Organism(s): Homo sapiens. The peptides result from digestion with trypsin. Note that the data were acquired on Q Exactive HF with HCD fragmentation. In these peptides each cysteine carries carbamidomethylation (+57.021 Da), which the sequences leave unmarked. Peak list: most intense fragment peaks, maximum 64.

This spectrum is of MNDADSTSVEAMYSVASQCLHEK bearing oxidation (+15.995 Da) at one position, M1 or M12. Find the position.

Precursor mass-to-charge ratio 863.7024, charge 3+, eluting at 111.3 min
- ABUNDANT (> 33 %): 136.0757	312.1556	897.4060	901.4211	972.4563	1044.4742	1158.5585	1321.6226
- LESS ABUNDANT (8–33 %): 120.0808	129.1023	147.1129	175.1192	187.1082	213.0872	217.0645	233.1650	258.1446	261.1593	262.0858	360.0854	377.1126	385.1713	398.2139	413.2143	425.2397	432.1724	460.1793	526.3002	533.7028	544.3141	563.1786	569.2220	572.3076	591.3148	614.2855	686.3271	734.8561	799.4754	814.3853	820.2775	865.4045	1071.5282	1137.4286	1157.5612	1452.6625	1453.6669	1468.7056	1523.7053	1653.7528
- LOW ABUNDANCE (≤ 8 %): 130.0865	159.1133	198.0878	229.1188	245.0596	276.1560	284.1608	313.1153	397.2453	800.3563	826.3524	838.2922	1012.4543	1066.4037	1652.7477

When tested against b2 at 262.0858, b3 at 377.1126 and y12 at 1452.6625, the placement at M1 holds and the placement at M12 does not. The answer is M1, corresponding to M[Oxidation]NDADSTSVEAMYSVASQCLHEK.

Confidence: 99%
Fragment matches:
147.1129 → y1
276.1560 → y2
413.2143 → y3
526.3002 → y4
686.3271 → y5
814.3853 → y6
901.4211 → y7
972.4563 → y8
1071.5282 → y9
1158.5585 → y10
1321.6226 → y11
1452.6625 → y12
1523.7053 → y13
1652.7477 → y14
262.0858 → b2
377.1126 → b3
563.1786 → b5
838.2922 → b8
1066.4037 → b10
1137.4286 → b11
129.1023 → y1-18
130.0865 → y1-17
258.1446 → y2-18
198.0878 → b2-64
245.0596 → b2-17
313.1153 → b3-64
360.0854 → b3-17
820.2775 → b8-18
159.1133 → int SV-28
187.1082 → int SV
229.1188 → int VE
136.0757 → imm Y
1453.6669 → y12 iso1
1653.7528 → y14 iso1